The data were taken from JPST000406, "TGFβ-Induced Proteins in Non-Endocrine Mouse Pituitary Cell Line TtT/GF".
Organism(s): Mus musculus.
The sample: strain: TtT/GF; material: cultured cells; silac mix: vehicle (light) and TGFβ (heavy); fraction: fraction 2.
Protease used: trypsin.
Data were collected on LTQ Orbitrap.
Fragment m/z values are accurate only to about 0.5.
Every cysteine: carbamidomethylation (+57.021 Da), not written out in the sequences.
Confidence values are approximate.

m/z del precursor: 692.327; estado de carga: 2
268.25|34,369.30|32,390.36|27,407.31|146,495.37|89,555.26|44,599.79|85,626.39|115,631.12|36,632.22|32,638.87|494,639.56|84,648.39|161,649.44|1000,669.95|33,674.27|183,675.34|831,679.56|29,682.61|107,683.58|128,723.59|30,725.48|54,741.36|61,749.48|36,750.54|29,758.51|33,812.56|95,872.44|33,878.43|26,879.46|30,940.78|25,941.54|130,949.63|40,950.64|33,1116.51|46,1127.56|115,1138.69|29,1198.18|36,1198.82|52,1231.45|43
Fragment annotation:
mz,ion
268.25,y2+ +DK(+6)
495.37,y4+ +NL
626.39,y5+ +M
725.48,y6+ +V
812.56,y7+ +S
941.54,y8+ +E
1127.56,y10+ +GE
599.79,y11++ +A
758.51,b8+
1116.51,b11+ +MNL
1231.45,b12+ +D
555.26,b6-NH3+
741.36,b8-NH3+
872.44,b9-NH3+
683.58,precursor-H2O++
Match: ANAGEESVMNLDK(+6)
Probability: 0.99
PTMs: a heavy SILAC label on K13
Elemental formula: C49[13C]6H92N16O23S
Calculated mass: 1382.6443 Da
Intensity explained: 24%
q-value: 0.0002
Protein match: Succinate dehydrogenase [ubiquinone] flavoprotein subunit, mitochondrial (Sdha, Q8K2B3)
Position in protein: 486-498
Species: Mus musculus
Measured neutral mass: 1382.639 Da
Residues the ladder does not order: A1-N2, G4-E5, N10-L11